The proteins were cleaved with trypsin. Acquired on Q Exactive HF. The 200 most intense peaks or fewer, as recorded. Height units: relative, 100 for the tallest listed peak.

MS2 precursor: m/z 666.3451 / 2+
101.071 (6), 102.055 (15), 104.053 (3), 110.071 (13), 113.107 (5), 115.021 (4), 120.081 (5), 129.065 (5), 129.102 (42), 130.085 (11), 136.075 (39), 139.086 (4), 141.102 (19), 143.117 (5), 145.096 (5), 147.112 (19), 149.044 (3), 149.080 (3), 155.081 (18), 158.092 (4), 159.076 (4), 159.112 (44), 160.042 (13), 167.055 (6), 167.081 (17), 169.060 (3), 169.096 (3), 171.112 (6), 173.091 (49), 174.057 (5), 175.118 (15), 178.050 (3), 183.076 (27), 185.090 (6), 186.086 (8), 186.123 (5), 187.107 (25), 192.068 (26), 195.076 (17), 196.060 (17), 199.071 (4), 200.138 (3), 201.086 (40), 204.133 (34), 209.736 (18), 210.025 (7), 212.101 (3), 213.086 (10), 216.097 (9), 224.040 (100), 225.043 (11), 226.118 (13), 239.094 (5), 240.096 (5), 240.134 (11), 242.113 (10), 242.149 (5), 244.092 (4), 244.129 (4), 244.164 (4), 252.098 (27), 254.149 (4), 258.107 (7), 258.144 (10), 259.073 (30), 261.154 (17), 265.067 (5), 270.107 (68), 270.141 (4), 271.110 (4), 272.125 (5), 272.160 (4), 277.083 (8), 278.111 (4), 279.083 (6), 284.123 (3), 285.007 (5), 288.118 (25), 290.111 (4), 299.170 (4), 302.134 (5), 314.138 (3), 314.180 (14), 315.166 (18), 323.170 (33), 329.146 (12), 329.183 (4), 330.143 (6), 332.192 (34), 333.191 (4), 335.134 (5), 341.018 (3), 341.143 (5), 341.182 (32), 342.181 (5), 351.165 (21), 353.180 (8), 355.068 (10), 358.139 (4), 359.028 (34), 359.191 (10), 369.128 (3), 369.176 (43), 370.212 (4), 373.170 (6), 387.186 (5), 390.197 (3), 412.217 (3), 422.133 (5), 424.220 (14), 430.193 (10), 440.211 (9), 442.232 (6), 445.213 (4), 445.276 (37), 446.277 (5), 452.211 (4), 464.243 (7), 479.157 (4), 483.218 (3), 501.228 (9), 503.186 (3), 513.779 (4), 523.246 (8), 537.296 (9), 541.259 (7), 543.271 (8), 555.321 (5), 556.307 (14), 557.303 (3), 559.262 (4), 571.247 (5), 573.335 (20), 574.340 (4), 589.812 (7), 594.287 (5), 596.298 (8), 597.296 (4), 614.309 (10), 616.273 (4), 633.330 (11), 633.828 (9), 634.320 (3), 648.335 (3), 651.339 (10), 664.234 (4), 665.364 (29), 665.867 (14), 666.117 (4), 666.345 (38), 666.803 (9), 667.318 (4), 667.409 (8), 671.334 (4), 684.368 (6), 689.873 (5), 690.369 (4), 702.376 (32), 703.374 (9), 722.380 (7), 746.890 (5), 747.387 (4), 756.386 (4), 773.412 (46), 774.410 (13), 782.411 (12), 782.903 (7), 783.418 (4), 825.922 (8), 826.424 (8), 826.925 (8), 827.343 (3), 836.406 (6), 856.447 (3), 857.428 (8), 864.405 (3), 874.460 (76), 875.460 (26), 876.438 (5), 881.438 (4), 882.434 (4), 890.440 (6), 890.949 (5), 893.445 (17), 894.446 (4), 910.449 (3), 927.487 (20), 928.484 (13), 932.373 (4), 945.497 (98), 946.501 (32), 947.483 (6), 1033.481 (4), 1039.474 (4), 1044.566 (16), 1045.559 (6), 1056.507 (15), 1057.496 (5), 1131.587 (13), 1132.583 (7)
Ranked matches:
* EASVATAEQLQGK (0.99)
Formula: C55H94N16O22 | Calculated mass: 1330.6729 Da | Precursor error: +2.1 ppm | Cleavages seen: 11 of 12 | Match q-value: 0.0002 | Observed mass: 1330.676 Da | Residues the ladder does not order: E1-A2
Marked peaks:
147.112 → y1
204.133 → y2
332.192 → y3
445.276 → y4
573.335 → y5
702.376 → y6
773.412 → y7
874.460 → y8
945.497 → y9
1044.566 → y10
1131.587 → y11
201.086 → b2
288.118 → b3
387.186 → b4
129.102 → y1-H2O
130.085 → y1-NH3
186.123 → y2-H2O
187.107 → y2-NH3
314.180 → y3-H2O
315.166 → y3-NH3
556.307 → y5-NH3
684.368 → y6-H2O
756.386 → y7-NH3
856.447 → y8-H2O
857.428 → y8-NH3
927.487 → y9-H2O
464.243 → y9-H2O++
513.779 → y10-H2O++
183.076 → b2-H2O
270.107 → b3-H2O
369.176 → b4-H2O
440.211 → b5-H2O
541.259 → b6-H2O
102.055 → a1
173.091 → a2
359.191 → a4
666.345 → prec++
143.117 → VA-CO internal
158.092 → QG-CO internal
159.076 → AS internal
171.112 → VA internal
186.086 → QG internal
226.118 → ATA-H2O internal
240.096 → EQ-H2O internal
240.134 → ASV-H2O internal
242.149 → QL internal
244.129 → ATA internal
254.149 → VAT-H2O internal
258.107 → EQ internal
258.144 → ASV internal
272.160 → VAT internal
284.123 → TAE-H2O internal
299.170 → LQG internal
302.134 → TAE internal
329.146 → AEQ internal
329.183 → ASVA internal
373.170 → ATAE internal
430.193 → TAEQ internal
442.232 → AEQL internal
101.071 → imm Q
271.110 → b3-H2O isotope
446.277 → y4 isotope
574.340 → y5 isotope
703.374 → y6 isotope
774.410 → y7 isotope
875.460 → y8 isotope
928.484 → y9-H2O isotope
946.501 → y9 isotope
1132.583 → y11 isotope
Likely co-fragmented peptide: EM(ox)YGNANLYNK/2 at m/z 666.80, with y2 261.154, b2 277.083, y3 424.220, y5 651.339, y6 722.380, y8 893.445, y9 1056.507